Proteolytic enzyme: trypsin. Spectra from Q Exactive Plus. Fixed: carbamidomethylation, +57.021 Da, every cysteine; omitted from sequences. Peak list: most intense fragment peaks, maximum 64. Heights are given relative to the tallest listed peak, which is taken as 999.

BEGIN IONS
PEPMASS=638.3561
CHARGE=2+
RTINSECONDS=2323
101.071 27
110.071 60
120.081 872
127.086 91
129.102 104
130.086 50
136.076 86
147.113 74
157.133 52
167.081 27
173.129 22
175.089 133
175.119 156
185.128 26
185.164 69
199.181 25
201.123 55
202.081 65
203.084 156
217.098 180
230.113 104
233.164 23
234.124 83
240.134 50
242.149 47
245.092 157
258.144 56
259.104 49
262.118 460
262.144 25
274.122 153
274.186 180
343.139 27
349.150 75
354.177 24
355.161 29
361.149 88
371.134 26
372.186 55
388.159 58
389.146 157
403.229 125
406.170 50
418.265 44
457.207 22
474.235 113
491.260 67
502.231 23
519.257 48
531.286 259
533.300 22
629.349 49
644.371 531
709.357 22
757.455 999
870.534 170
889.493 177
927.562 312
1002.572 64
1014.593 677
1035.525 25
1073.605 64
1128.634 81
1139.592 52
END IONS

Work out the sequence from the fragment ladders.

The precursor sits at m/z 638.3561 with charge 2+, so the neutral mass is 1274.698 Da.

Start at 19.018 (water plus a proton) and follow the y series from the C-terminus:
y1 175.119: +156.101 = R
y2 274.186: +99.067 = V
y3 403.229: +129.043 = E
y4 531.286: +128.057 = Q
y5 644.371: +113.085 = L/I
y6 757.455: +113.084 = L/I
y7 870.534: +113.079 = L/I
y8 927.562: +57.028 = G
y9 1014.593: +87.031 = S
y10 1128.634: +114.041 = N
From the last y ion up to MH+: 147.07 = F

b series, reading in from the N-terminus, initial value a proton (1.007):
b2 262.118: +261.111 = possibly F + N (order not shown)
b3 349.150: +87.032 = S
b4 406.170: +57.020 = G
b5 519.257: +113.087 = L/I

The match is the peptide FNSGILLQEVR. Its calculated mass is 1274.698 Da. The steps do not tell L from I, so the letters chosen there are not shown by the ladders.

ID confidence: very strong
Fragment matches: {"Q immonium": 101.071, "F immonium": 120.081, "y1": 175.119, "int(NS)": 202.081, "a2": 234.124, "int(SGI-18)": 240.134, "int(LQ)": 242.149, "b2-17": 245.092, "int(SGI)": 258.144, "int(NSG)": 259.104, "b2": 262.118, "y2": 274.186, "b3": 349.150, "int(NSGI)": 372.186, "b4-18": 388.159, "b4-17": 389.146, "y3": 403.229, "b4": 406.170, "a5": 491.260, "b5-17": 502.231, "b5": 519.257, "y4": 531.286, "precursor-18^2+": 629.349, "y5": 644.371, "y6": 757.455, "y7": 870.534, "y8": 927.562, "y9": 1014.593, "y10": 1128.634}